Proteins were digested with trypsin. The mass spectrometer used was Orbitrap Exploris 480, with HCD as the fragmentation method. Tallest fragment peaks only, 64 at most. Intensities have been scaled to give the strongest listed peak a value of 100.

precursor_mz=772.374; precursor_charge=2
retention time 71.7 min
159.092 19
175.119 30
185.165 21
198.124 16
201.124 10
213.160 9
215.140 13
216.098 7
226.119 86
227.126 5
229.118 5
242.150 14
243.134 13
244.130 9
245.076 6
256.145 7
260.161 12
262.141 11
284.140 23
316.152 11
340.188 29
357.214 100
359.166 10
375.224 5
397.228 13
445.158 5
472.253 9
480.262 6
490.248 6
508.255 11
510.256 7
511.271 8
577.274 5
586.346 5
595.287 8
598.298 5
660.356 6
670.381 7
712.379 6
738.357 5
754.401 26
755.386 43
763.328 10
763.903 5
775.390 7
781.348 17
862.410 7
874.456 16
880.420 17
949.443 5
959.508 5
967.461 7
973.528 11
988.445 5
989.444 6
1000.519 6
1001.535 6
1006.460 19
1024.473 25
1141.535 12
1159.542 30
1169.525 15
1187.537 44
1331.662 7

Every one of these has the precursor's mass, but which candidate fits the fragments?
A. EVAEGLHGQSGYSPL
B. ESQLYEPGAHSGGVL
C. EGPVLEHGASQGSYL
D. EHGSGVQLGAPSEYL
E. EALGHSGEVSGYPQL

The answer is E. Matching the b and y ions to the spectrum gives 1 for A, 0 for B, 0 for C, 0 for D and 9 for E.

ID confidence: very strong, 99%
Interpreted peaks:
226.12: int(VSG-H2O)
242.15: y_2-H2O
243.13: y_2-NH3
244.13: int(VSG)
260.16: y_2
316.15: int(EVS)
340.19: y_3-NH3
357.21: y_3
490.25: b_5-H2O
508.26: b_5
577.27: b_6-H2O
595.29: b_6
781.35: b_8
862.41: b_9-H2O
880.42: b_9
949.44: b_10-H2O
967.46: b_10
1006.46: b_11-H2O
1024.47: b_11
1159.54: a_12
1169.53: b_12-H2O
1187.54: b_12